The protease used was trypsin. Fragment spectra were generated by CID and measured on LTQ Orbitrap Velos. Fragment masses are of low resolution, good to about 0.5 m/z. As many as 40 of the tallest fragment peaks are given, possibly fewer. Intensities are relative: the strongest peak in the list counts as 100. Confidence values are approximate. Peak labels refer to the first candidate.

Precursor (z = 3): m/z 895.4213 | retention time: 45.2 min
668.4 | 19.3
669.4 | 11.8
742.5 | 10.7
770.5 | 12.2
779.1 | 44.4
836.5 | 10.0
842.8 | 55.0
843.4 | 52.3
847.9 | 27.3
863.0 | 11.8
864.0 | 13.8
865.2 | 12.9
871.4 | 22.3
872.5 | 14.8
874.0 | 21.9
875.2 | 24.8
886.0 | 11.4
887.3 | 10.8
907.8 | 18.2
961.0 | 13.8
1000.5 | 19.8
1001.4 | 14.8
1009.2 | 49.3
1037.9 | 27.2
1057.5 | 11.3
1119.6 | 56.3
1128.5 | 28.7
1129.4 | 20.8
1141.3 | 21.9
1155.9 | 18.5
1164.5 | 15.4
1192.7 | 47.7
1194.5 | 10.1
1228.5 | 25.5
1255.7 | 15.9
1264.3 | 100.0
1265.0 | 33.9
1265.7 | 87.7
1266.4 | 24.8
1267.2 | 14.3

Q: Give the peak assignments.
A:
y3: 668.4
y9²⁺: 779.1
y11²⁺: 842.8
y12²⁺: 907.8
y14²⁺: 1037.9
y16²⁺: 1192.7
b4: 742.5
b5: 871.4
b6: 1000.5
b7: 1057.5
b8: 1128.5
b14²⁺: 1009.2
b5+i: 872.5
b6+i: 1001.4
b8+i: 1129.4

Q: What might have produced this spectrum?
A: (tmt)-AFYMEEGAPYC(nem)ERDYEK(tmt) - secure

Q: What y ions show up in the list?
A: y3, y9, y11, y12, y14 and y16.

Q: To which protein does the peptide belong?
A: PDZ and LIM domain protein 7 (Pdlim7, Q3TJD7), residues 378 to 394.

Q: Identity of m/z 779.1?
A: m/z 779.1 represents y9²⁺, namely the last 9 residues (PYCERDYEK), charge 2+.

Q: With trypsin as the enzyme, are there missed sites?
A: 1, C-terminal to R13.